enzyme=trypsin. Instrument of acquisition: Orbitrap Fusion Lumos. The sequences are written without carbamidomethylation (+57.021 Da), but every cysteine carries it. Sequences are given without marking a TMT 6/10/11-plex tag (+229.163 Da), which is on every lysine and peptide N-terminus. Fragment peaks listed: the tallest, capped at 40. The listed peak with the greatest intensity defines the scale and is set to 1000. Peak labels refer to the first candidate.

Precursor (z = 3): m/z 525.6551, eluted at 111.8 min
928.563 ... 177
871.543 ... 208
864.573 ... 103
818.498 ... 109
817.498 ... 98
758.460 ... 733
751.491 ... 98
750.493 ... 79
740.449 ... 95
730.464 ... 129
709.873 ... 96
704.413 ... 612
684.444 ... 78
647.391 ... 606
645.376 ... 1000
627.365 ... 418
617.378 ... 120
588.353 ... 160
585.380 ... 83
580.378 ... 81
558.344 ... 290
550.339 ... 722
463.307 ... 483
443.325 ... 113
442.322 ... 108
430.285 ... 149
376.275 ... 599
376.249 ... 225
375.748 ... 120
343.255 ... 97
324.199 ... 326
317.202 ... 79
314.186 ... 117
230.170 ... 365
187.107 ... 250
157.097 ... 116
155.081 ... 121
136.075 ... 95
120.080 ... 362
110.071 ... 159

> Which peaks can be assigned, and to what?
155.08 int GP, 230.17 cleaved tag, 317.20 b1, 324.20 y4(2+), 376.28 y1, 430.29 b2, 463.31 y2, 550.34 y3, 558.34 b3, 617.38 a4, 627.37 b4-H2O, 645.38 b4, 647.39 y4, 704.41 y5, 730.46 a5, 740.45 b5-H2O, 758.46 b5, 817.50 y6, 871.54 b6, 928.56 b7

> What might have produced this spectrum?
SLQSLLGPSSK 0.99